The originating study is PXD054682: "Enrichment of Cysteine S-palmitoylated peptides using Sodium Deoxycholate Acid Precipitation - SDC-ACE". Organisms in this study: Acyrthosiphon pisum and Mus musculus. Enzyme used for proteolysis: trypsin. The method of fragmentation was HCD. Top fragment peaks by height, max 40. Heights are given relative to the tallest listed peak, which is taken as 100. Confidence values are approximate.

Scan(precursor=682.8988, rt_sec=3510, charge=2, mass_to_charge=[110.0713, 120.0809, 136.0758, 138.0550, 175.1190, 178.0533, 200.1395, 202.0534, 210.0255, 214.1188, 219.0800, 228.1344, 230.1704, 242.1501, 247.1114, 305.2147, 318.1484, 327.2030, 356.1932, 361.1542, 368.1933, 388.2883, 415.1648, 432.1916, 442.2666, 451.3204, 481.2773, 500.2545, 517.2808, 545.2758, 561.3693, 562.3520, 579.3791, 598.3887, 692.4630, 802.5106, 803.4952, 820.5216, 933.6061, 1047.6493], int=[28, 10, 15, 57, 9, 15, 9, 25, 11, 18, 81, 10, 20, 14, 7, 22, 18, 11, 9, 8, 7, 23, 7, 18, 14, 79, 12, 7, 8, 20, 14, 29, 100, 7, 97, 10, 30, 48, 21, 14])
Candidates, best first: {"AM(+15.99)VNLQIQK(+304.21)": "99%"}
Modified residues: oxidation on M2 and a TMTpro tag on K9
Formula: C53[13C]7H106N14[15N]2O17S
Theoretical neutral mass: 1363.7818 Da
Error: +0.9 ppm
Matched intensity: 75%
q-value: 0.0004
Precursor neutral mass: 1363.783 Da
Residues whose order the peaks leave open: A1-M2
Assigned peaks: y2 at 579.3791 | y3 at 692.4630 | b2 at 219.0800 | y1 at 451.3204 | y4 at 820.5216 | y4-NH3 at 803.4952 | y2-NH3 at 562.3520 | intact tag at 305.2147 | y5 at 933.6061 | b5 at 545.2758 | b3 at 318.1484 | internal VN at 214.1188 | b4 at 432.1916 | y2-H2O at 561.3693 | internal LQ at 242.1501 | y6 at 1047.6493 | b5-CH4SO at 481.2773 | internal VNL at 327.2030 | y4-H2O at 802.5106 | internal NL at 228.1344 | internal NLQ at 356.1932 | internal NL-CO at 200.1395 | a5 at 517.2808 | internal M(+15.99)VN at 361.1542 | b4-CH4SO at 368.1933 | internal M(+15.99)V at 247.1114 | b4-NH3 at 415.1648